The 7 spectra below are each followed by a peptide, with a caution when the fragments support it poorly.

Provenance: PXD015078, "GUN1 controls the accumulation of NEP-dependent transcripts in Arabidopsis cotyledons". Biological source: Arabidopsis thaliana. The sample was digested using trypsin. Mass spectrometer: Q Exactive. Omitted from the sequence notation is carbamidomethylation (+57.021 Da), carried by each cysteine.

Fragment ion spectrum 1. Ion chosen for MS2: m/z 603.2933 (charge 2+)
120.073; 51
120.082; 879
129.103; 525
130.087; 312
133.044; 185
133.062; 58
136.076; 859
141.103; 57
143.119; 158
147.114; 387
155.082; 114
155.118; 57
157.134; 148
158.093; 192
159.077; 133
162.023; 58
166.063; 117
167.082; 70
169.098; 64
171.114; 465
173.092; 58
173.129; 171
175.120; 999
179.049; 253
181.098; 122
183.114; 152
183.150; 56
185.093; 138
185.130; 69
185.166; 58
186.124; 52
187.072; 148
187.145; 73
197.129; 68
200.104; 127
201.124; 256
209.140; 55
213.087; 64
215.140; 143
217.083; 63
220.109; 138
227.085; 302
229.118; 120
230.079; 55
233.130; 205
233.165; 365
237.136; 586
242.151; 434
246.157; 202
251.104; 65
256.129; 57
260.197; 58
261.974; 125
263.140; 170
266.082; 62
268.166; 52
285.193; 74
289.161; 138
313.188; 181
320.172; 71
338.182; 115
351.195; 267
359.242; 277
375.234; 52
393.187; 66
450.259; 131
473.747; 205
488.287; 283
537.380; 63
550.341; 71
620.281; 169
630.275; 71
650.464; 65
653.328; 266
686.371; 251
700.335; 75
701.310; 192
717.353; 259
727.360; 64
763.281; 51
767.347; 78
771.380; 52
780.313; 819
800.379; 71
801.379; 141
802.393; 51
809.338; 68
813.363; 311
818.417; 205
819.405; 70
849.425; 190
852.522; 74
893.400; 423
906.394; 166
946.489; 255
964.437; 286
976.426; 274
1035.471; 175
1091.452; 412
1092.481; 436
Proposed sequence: LGAAICW[+15.9949]ENR (confidence 55%); or IGAAICW[+15.9949]ENR (confidence 15%)
Mass alone cannot separate the I and L versions.
Ions assigned for the leading candidate: 133.044 C(cam) immonium, 143.119 a2, 158.093 y1-NH3, 171.114 b2, 175.120 y1, 200.104 internal GAA, 242.151 b3, 285.193 a4, 289.161 y2, 313.188 b4, 620.281 y4, 763.281 y5-NH3, 780.313 y5, 893.400 y6, 964.437 y7, 1035.471 y8

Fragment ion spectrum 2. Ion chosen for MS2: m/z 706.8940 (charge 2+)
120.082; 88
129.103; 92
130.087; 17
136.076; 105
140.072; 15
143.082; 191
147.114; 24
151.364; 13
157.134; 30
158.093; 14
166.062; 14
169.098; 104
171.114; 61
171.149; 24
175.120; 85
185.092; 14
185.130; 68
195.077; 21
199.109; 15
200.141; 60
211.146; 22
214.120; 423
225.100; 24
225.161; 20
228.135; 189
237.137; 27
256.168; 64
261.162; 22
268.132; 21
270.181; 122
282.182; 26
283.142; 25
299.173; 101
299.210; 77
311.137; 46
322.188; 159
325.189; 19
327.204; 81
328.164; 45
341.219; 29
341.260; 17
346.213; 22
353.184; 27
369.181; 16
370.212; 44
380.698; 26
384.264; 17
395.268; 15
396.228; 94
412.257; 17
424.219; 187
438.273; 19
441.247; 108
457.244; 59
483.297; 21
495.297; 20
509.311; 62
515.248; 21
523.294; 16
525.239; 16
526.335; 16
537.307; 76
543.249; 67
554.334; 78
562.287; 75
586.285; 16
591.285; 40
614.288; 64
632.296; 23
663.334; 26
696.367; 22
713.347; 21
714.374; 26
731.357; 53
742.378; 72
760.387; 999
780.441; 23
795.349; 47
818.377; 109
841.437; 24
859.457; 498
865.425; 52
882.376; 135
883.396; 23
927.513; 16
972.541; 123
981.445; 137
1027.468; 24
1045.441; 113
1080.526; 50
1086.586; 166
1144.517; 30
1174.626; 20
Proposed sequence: AAALNIVPTS[+27.9949]TGAAK (confidence 50%); or AAALNIVPTST[+27.9949]GAAK (confidence 35%)
Too few site-determining ions to place the modification firmly.
Ions assigned for the leading candidate: 129.103 y1-H2O, 130.087 y1-NH3, 143.082 b2, 147.114 y1, 157.134 internal AL-CO, 171.114 internal PT-CO, 185.130 internal AL, 199.109 internal PT, 200.141 y2-H2O, 214.120 b3, 228.135 internal LN, 256.168 internal AAL, 299.173 internal ALN, 299.210 a4, 327.204 b4, 341.219 internal LNI, 346.213 y4, 370.212 internal AALN, 380.698 y8(2+), 412.257 internal ALNI, 424.219 b5-NH3, 441.247 b5, 526.335 a6, 537.307 b6-NH3, 554.334 b6, 562.287 y6, 663.334 y7, 742.378 y8-H2O, 760.387 y8, 859.457 y9, 972.541 y10, 1086.586 y11

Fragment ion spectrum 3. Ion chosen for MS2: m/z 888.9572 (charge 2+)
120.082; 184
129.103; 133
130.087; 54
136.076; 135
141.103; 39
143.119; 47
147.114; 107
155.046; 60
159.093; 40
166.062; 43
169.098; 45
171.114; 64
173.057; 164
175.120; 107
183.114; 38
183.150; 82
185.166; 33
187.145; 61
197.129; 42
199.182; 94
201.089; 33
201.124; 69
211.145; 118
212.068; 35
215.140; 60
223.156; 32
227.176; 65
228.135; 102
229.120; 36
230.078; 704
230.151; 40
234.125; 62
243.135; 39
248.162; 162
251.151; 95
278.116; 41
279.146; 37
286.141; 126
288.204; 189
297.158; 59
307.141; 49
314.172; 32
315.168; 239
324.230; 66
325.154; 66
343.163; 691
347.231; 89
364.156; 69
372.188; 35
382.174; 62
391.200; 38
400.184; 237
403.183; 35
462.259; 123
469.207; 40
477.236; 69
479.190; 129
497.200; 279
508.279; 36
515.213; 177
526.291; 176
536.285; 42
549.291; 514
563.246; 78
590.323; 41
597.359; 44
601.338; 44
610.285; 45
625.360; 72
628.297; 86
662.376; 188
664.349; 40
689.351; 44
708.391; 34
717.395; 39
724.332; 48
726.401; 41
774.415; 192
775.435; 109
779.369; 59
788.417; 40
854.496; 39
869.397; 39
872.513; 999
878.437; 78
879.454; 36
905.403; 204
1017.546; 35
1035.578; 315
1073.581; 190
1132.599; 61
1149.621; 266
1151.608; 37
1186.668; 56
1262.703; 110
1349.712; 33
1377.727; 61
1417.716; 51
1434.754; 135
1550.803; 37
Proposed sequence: S[+27.9949]GGLGDLNYPLISDVTK (confidence 45%); or [+27.9949]-SGGLGDLNYPLISDVTK (confidence 45%)
Too few site-determining ions to place the modification firmly.
Ions assigned for the leading candidate: 129.103 y1-H2O, 130.087 y1-NH3, 136.076 Y immonium, 143.119 internal GL-CO, 147.114 y1, 155.046 b2-H2O, 171.114 internal GL, 173.057 b2, 183.114 internal IS-H2O, 183.150 internal PL-CO, 199.182 internal LI-CO, 201.124 internal IS, 211.145 internal PL, 212.068 b3-H2O, 227.176 internal LI, 228.135 internal LN, 229.120 internal DL, 230.078 b3, 230.151 y2-H2O, 248.162 y2, 278.116 internal NY, 286.141 internal LGD, 315.168 a4, 324.230 internal PLI, 325.154 b4-H2O, 343.163 b4, 347.231 y3, 372.188 a5, 382.174 b5-H2O, 391.200 internal LNY, 400.184 b5, 403.183 internal SDVT, 462.259 y4, 497.200 b6-H2O, 515.213 b6, 526.291 internal PLISD, 549.291 y5, 610.285 b7-H2O, 625.360 internal PLISDV, 628.297 b7, 662.376 y6, 724.332 b8-H2O, 854.496 y8-H2O, 872.513 y8, 905.403 b9, 1035.578 y9, 1132.599 y10-NH3, 1149.621 y10, 1262.703 y11, 1377.727 y12, 1417.716 y13-NH3, 1434.754 y13

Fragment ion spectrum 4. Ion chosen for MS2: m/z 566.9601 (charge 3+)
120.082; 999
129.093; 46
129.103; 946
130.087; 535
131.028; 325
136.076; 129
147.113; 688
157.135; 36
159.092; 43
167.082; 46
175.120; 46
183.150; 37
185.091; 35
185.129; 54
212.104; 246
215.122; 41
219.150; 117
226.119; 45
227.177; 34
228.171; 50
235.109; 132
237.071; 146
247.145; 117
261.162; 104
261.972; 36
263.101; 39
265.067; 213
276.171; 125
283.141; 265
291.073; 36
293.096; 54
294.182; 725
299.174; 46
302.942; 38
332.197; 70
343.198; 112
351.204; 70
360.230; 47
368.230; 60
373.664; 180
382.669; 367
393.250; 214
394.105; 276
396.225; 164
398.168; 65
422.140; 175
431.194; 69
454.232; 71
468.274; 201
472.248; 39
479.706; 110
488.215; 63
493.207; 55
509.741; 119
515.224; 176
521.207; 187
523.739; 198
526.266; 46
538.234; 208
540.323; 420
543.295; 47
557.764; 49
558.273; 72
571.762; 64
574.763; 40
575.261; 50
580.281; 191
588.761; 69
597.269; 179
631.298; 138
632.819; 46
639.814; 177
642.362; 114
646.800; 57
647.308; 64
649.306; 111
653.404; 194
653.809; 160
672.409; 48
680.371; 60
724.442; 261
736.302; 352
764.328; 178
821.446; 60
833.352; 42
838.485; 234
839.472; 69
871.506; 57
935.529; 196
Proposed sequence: M[+15.9949]YE[-18.0106]VKDPNAIFVFK (confidence 80%)
Ions assigned: 120.082 F immonium, 129.103 y1-H2O, 130.087 y1-NH3, 136.076 Y immonium, 147.113 y1, 157.135 internal AI-CO, 185.129 internal AI, 212.104 internal PN, 219.150 internal FV-CO, 228.171 internal VK, 247.145 internal FV, 261.162 internal IF, 276.171 y2-H2O, 283.141 internal PNA, 293.096 b2-H2O, 294.182 y2, 299.174 internal NAI, 332.197 internal AIF, 343.198 internal VKD, 360.230 internal IFV, 373.664 b6-H2O(2+), 382.669 b6(2+), 393.250 y3, 396.225 internal PNAI, 398.168 internal DPNA, 422.140 b3, 431.194 b7(2+), 454.232 internal E[-18.0106]VKD, 468.274 y8(2+), 479.706 b8-NH3(2+), 488.215 b8(2+), 515.224 b9-NH3(2+), 521.207 b4, 523.739 b9(2+), 540.323 y4, 543.295 internal PNAIF, 571.762 b10-NH3(2+), 580.281 b10(2+), 631.298 b5-H2O, 642.362 internal PNAIFV, 649.306 b5, 653.404 y5, 653.809 b11(2+), 724.442 y6, 764.328 b6, 821.446 y7-NH3, 838.485 y7, 935.529 y8

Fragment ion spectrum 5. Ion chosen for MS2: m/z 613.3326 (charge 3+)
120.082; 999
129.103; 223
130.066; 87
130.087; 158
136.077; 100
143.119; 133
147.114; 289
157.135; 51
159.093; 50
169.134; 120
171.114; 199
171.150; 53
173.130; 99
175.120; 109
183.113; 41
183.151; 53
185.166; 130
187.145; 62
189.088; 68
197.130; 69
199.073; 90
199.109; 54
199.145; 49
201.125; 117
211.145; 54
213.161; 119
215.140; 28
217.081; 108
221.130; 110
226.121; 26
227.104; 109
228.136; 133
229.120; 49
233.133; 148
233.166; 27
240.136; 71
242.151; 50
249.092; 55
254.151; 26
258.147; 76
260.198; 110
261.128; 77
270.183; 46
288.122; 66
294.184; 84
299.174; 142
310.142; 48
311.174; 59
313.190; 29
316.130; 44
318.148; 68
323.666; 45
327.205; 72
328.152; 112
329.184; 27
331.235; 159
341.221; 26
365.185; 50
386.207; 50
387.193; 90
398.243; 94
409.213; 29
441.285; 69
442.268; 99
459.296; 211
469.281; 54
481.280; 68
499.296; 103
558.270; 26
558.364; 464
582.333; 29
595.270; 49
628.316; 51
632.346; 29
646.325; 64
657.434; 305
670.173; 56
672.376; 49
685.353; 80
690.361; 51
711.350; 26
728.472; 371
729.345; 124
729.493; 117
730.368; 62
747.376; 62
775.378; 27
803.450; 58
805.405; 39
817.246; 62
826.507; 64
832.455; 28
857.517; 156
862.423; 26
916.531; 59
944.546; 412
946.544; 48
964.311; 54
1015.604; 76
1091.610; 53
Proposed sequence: LGSAGLM[+15.9949]TFSEAVVQAIK (confidence 99%)
Precursor error: +5.7 ppm | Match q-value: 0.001 | Order not fixed by the main ion series: L1-G2
Ions assigned: 120.082 F immonium, 129.103 y1-H2O, 130.087 y1-NH3, 143.119 a2, 147.114 y1, 171.114 b2, 171.150 internal VV-CO, 199.145 internal VV, 228.136 internal VQ, 233.133 internal LM[+15.9949]-CO, 240.136 b3-H2O, 242.151 internal AGL, 249.092 internal M[+15.9949]T, 258.147 b3, 260.198 y2, 261.128 internal LM[+15.9949], 270.183 internal AVV, 288.122 internal SEA, 299.174 internal VQA, 311.174 b4-H2O, 313.190 internal QAI, 318.148 internal GLM[+15.9949], 327.205 internal VVQ, 329.184 b4, 331.235 y3, 386.207 b5, 387.193 internal SEAV, 398.243 internal AVVQ, 441.285 y4-H2O, 442.268 y4-NH3, 459.296 y4, 481.280 b6-H2O, 499.296 b6, 558.364 y5, 582.333 b7-CH4SO, 628.316 b7-H2O, 646.325 b7, 657.434 y6, 728.472 y7, 747.376 b8, 857.517 y8, 944.546 y9, 1091.610 y10

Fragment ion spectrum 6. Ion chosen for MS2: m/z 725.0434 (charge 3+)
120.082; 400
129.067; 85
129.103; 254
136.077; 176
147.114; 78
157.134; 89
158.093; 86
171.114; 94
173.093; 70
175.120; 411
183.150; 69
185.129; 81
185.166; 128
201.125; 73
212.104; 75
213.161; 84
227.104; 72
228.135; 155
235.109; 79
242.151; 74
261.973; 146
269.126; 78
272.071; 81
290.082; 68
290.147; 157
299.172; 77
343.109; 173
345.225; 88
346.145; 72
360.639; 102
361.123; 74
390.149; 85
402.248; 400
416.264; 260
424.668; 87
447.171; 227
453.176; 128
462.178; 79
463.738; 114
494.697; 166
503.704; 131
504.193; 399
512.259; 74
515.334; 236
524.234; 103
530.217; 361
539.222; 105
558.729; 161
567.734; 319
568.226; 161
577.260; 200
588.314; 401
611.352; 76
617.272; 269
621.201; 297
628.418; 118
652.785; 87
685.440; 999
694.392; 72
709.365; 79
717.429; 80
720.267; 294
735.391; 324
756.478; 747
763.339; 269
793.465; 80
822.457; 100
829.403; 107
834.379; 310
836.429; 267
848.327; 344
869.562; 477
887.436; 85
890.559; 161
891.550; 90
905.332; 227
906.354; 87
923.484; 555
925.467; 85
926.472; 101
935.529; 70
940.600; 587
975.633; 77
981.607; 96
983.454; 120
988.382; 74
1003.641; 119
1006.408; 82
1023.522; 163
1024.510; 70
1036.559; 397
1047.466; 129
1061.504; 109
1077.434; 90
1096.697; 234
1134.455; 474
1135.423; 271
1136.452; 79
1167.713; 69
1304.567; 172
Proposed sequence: M[+15.9949]FND[-18.0106]DVQGTAGVAIAGLLGAVR (confidence 45%); or M[+15.9949]FNDD[-18.0106]VQGTAGVAIAGLLGAVR (confidence 45%)
Too few site-determining ions to place the modification firmly.
Ions assigned for the leading candidate: 120.082 F immonium, 158.093 y1-NH3, 175.120 y1, 228.135 internal AGV, 242.151 internal IAG, 299.172 internal AGVA, 345.225 y3, 402.248 y4, 515.334 y5, 621.201 b5, 628.418 y6, 685.440 y7, 720.267 b6, 756.478 y8, 848.327 b7, 869.562 y9, 940.600 y10, 988.382 b9-H2O, 1006.408 b9, 1077.434 b10, 1096.697 y12, 1134.455 b11, 1304.567 b13

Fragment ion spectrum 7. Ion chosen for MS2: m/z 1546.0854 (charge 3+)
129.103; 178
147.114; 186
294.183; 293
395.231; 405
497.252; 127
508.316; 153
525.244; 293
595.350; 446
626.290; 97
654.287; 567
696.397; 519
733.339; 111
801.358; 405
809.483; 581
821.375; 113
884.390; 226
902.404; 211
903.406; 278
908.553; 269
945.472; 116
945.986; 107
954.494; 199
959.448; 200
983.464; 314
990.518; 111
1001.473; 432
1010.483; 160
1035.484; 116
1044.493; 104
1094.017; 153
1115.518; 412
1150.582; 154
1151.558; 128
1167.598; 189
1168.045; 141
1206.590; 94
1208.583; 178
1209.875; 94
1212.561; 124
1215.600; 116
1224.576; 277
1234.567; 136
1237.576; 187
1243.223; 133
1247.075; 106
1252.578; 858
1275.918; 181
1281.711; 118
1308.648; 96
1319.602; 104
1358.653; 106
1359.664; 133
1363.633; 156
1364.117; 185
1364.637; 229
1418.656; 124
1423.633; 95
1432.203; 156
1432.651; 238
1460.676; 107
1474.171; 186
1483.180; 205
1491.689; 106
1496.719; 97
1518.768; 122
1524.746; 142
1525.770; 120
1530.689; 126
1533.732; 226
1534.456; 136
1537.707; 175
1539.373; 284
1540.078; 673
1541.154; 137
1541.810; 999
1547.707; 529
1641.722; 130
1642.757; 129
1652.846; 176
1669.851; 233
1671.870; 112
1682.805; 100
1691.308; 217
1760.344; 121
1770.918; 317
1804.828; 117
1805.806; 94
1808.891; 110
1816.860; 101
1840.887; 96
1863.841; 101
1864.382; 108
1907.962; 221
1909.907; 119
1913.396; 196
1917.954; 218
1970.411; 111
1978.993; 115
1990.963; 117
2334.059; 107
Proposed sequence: TGTQHEFTVNHPYEYITSVEGTYAHTQPYNCVVLTSLTFK with an M+3 precursor (confidence 99%)
Order not fixed by the main ion series: T1-H5, P12-E14, T17-E20, G21-Y23, P28-Y29, N30-V32
Ions assigned: 129.103 y1-H2O, 147.114 y1, 294.183 y2, 395.231 y3, 497.252 a5, 508.316 y4, 525.244 b5, 595.350 y5, 626.290 a6, 654.287 b6, 696.397 y6, 733.339 internal PYNCVV, 801.358 b7, 809.483 y7, 821.375 b14(2+), 884.390 b8-H2O, 902.404 b8, 903.406 b8+i, 908.553 y8, 945.986 y16-NH3(2+), 954.494 y16(2+), 959.448 b16(2+), 983.464 b9-H2O, 1001.473 b9, 1044.493 b18-H2O(2+), 1094.017 b19-H2O(2+), 1115.518 b10, 1150.582 y20(2+), 1206.590 y21-NH3(2+), 1224.576 a11, 1234.567 b11-H2O, 1237.576 b22-H2O(2+), 1252.578 b11, 1281.711 y11, 1319.602 b23-NH3(2+), 1363.633 b24(2+), 1423.633 b25-NH3(2+), 1474.171 b26-NH3(2+), 1537.707 b27-H2O(2+), 1541.810 y13, 1641.722 b14, 1652.846 y14-NH3, 1669.851 y14, 1682.805 y29-NH3(2+), 1691.308 y29(2+), 1770.918 y15, 1804.828 b15, 1816.860 y31(2+), 1907.962 y16, 1978.993 y17, 2334.059 b20